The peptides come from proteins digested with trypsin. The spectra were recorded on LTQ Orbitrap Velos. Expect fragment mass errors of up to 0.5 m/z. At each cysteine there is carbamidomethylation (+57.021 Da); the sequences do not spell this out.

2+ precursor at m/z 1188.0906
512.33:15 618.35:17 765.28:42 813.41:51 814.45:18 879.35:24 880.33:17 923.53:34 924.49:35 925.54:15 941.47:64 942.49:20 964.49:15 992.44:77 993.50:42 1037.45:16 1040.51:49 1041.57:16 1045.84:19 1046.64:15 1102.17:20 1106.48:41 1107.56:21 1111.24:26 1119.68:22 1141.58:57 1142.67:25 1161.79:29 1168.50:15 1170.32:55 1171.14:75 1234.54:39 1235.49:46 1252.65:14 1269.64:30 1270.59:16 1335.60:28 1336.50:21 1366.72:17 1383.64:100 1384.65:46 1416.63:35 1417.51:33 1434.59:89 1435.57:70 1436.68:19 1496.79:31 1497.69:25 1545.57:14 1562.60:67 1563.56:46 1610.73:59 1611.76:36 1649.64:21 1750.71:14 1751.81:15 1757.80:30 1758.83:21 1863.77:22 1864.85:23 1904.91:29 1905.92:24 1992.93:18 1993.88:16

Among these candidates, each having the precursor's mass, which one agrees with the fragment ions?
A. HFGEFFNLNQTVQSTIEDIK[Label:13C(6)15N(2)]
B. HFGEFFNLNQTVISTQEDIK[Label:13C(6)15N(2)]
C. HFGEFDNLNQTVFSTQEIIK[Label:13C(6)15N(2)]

A, HFGEFFNLNQTVQSTIEDIK[Label:13C(6)15N(2)].

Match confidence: 0.99
Fragment matches: 1383.64: y12; 1434.59: b12; 992.44: b8; 1435.57: b12 13C; 1562.60: b13; 941.47: y8; 1610.73: y14; 1141.58: y10; 813.41: y7; 1040.51: y9; 1384.65: y12 13C; 1563.56: b13 13C; 993.50: b8 13C; 765.28: b6; 1106.48: b9; 1234.54: b10; 1611.76: y14 13C; 924.49: y8-NH3; 1416.63: b12-H2O; 1417.51: b12-H2O 13C; 1496.79: y13; 1269.64: y11; 1757.80: y15; 1904.91: y16; 1335.60: b11; 1497.69: y13 13C; 1142.67: y10 13C; 879.35: b7; 1905.92: y16 13C; 1864.85: b16 13C; 1863.77: b16; 1119.68: y19(2+); 1107.56: b9 13C; 1758.83: y15 13C; 1336.50: b11 13C; 1649.64: b14; 942.49: y8 13C; 1992.93: b17; 814.45: y7 13C; 880.33: b7 13C; 1366.72: y12-NH3; 618.35: b5; 1041.57: y9 13C; 1993.88: b17 13C; 1270.59: y11 13C; 925.54: y8-NH3 13C; 512.33: y4; 964.49: a8; 1751.81: b15 13C; 1750.71: b15; 1252.65: y11-NH3